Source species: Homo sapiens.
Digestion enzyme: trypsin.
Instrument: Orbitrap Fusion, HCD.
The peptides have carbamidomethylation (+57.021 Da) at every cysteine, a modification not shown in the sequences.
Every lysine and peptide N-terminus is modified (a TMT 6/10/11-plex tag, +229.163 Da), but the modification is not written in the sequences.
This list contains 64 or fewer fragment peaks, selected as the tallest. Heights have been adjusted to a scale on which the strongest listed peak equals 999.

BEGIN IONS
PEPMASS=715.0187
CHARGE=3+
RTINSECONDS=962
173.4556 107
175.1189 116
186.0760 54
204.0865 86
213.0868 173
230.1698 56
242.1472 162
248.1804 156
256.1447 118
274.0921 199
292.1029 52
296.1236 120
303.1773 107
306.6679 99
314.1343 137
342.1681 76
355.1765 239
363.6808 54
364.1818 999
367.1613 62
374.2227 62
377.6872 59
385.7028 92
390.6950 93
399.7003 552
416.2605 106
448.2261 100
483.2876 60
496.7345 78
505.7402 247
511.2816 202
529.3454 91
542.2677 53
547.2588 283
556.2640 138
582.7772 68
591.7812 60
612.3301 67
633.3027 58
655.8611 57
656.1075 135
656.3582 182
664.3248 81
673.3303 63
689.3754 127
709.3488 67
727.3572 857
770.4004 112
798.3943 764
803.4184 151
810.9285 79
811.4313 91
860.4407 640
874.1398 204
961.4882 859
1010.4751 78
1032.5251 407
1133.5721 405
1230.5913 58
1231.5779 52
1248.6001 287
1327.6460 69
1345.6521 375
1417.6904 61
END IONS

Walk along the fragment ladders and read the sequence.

Neutral precursor mass: 2142.034 Da, from m/z 715.0187 at charge 3+.

y series | from C-terminus | start H2O + H+ (19.018):
y1 175.1189: +156.1011 = R
y2 303.1773: +128.0584 = Q
y3 416.2605: +113.0832 = L/I
y4 529.3454: +113.0849 = L/I
y5 689.3754: +160.0300 = C(+57.02)
y6 803.4184: +114.0430 = N
y7 860.4407: +57.0223 = G
y8 961.4882: +101.0475 = T
y9 1032.5251: +71.0369 = A
y10 1133.5721: +101.0470 = T
y11 1248.6001: +115.0280 = D
y12 1345.6521: +97.0520 = P
From the last y ion up to MH+: 797.39 = an unresolved gap

Start at 1.007 (a proton) and follow the b series from the N-terminus:
b2 374.2227: +373.2154 = a mass that would fit G + S, after taking off the terminal +229.16
b3 511.2816: +137.0589 = H
b4 612.3301: +101.0485 = T
b5 727.3572: +115.0271 = D
b6 798.3943: +71.0371 = A
b8 1010.4751: +212.0808 = a mass that would fit D + P

Sequence with mass gaps: {373.2154}HTDAPDTATGNCLLQR. Any L could be I.

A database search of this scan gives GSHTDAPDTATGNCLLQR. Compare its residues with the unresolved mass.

373.2154 Da is (+229.16)-GS, whose residues add up to 373.216.
The whole peptide comes to 2142.033 Da, against 2142.034 measured.

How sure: 0.99
Fragment matches:
175.12,y1
213.09,internal PD
230.17,cleaved tag
256.14,b3++
296.12,internal PDT-H2O
303.18,y2
306.67,b4++
314.13,internal PDT
355.18,b5-H2O++
364.18,b5++
374.22,b2
390.70,b6-H2O++
399.70,b6++
416.26,y3
448.23,b7++
483.29,a3
496.73,b8-H2O++
505.74,b8++
511.28,b3
529.35,y4
547.26,b9-H2O++
556.26,b9++
582.78,b10-H2O++
591.78,b10++
612.33,b4
633.30,b11-H2O++
664.32,y12-H2O++
673.33,y12++
689.38,y5
709.35,precursor-NH3+++
727.36,b5
770.40,a6
798.39,b6
803.42,y6
860.44,y7
961.49,y8
1010.48,b8
1032.53,y9
1133.57,y10
1230.59,y11-H2O
1231.58,y11-NH3
1248.60,y11
1327.65,y12-H2O
1345.65,y12